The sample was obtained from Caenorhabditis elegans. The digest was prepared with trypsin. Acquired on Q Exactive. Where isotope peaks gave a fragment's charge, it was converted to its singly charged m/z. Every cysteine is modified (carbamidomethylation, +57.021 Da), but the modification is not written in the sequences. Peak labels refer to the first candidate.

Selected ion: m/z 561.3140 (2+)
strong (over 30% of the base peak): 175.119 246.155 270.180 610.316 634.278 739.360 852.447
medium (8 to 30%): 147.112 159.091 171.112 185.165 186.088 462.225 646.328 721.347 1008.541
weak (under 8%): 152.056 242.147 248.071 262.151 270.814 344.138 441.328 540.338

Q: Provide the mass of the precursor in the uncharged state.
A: 1120.613 Da, where the mass equals 2 times (m/z − 1.00728).

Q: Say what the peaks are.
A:
mz,ion
147.112,y1+ +K
610.316,y5+
739.360,y6+ +E
852.447,y7+ +I
1008.541,y9+ +GV
171.112,b2+ +LG
270.180,b3+ +V
721.347,y6-H2O+

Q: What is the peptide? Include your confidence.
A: LGVIESYNVK [confident]